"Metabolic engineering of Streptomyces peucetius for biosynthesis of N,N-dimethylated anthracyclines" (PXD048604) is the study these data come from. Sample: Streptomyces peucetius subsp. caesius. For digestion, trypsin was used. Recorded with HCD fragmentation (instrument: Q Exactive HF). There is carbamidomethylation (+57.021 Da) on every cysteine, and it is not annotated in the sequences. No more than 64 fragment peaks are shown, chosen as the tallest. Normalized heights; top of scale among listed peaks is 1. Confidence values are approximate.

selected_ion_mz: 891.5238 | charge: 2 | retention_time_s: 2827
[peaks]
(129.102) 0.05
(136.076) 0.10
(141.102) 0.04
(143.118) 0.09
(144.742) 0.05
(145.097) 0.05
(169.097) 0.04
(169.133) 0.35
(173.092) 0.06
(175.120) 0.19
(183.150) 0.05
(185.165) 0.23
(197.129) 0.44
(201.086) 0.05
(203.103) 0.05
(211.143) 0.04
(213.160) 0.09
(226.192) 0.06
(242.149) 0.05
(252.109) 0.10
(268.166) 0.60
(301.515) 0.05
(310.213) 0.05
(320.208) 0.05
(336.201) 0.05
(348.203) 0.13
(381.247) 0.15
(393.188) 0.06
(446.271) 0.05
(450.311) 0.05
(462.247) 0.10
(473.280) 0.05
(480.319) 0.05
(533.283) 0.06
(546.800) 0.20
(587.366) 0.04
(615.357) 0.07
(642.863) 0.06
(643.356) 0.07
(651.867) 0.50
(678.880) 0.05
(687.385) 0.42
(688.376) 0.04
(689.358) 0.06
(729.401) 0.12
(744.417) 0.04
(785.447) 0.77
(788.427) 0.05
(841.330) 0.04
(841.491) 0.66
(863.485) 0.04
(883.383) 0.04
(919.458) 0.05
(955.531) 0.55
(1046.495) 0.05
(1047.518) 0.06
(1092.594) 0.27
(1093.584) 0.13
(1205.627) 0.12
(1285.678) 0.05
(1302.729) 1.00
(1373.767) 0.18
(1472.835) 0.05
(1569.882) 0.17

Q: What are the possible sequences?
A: LVPVAPLHNPANITGIR (0.99)

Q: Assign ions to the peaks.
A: y1 (175.120); y4 (446.271); y8 (841.491); y9 (955.531); y10 (1092.594); y10^2+ (546.800); y12 (1302.729); y12^2+ (651.867); y13 (1373.767); y13^2+ (687.385); y14 (1472.835); y15 (1569.882); y15^2+ (785.447); b2 (213.160); b3 (310.213); b5 (480.319); y12-18^2+ (642.863); y12-17^2+ (643.356); y13-17^2+ (678.880); a2 (185.165); int AP-28 (141.102); int AP (169.097); int VP-28 (169.133); int PL-28 (183.150); int VP (197.129); int PL (211.143); int HN (252.109); int PVA (268.166); int PLH (348.203); int VAPL (381.247); int PLHN (462.247)

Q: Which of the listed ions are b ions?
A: b2, b3 and b5.

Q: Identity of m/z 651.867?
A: Identity of m/z 651.867: y12^2+ - the last 12 residues (PLHNPANITGIR), charge 2+.

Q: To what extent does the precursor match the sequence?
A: We calculate m/z 891.5229, so the error is +1.0 ppm.

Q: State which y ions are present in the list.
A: y1, y4, y8, y9, y10, y12, y13, y14 and y15.